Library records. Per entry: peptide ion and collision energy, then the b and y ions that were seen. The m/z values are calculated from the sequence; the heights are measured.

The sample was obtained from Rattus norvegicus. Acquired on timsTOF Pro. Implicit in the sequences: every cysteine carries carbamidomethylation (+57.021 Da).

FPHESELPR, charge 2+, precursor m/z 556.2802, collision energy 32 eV
• 385.256; 45% [y3]
• 514.298; 12% [y4]
• 601.330; 100% [y5]
• 730.373; 42% [y6]
• 867.432; 43% [y7]
• 964.485; 24% [y8]

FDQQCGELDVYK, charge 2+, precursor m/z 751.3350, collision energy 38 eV
• 310.176; 45% [y2]
• 391.161; 83% [b3]
• 409.245; 36% [y3]
• 519.220; 60% [b4]
• 524.271; 84% [y4]
• 637.356; 100% [y5]
• 679.250; 50% [b5]
• 736.272; 27% [b6]
• 766.398; 49% [y6]
• 823.420; 15% [y7]
• 978.399; 39% [b8]
• 983.450; 68% [y8]
• 1093.426; 45% [b9]
• 1111.509; 16% [y9]
• 1192.494; 23% [b10]
• 1239.567; 21% [y10]

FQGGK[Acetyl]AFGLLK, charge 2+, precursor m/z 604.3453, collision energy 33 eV
• 260.197; 51% [y2]
• 276.134; 34% [b2]
• 333.156; 49% [b3]
• 373.281; 48% [y3]
• 430.302; 40% [y4]
• 560.283; 12% [b5]
• 577.371; 75% [y5]
• 631.320; 47% [b6]
• 648.408; 56% [y6]
• 818.513; 37% [y7]
• 835.410; 13% [b8]
• 875.535; 53% [y8]
• 932.556; 100% [y9]
• 948.494; 41% [b9]
• 1060.615; 24% [y10]

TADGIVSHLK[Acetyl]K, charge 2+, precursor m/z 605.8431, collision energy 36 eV
• 288.119; 14% [b3]
• 317.218; 42% [y2]
• 345.140; 19% [b4]
• 430.302; 32% [y3]
• 458.225; 26% [b5]
• 557.293; 32% [b6]
• 567.361; 33% [y4]
• 654.393; 100% [y5]
• 753.462; 96% [y6]
• 781.384; 18% [b8]
• 866.546; 29% [y7]
• 894.468; 14% [b9]
• 923.567; 15% [y8]
• 1038.594; 28% [y9]
• 1064.573; 10% [b10]
• 1109.631; 8% [y10]

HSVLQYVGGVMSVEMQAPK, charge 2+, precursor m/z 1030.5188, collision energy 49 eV
• 244.166; 88% [y2]
• 315.203; 86% [y3]
• 324.167; 86% [b3]
• 437.251; 95% [b4]
• 565.309; 81% [b5]
• 574.302; 41% [y5]
• 728.373; 100% [b6]
• 802.413; 50% [y7]
• 827.441; 73% [b7]
• 941.484; 24% [b9]
• 1040.552; 72% [b10]
• 1171.593; 9% [b11]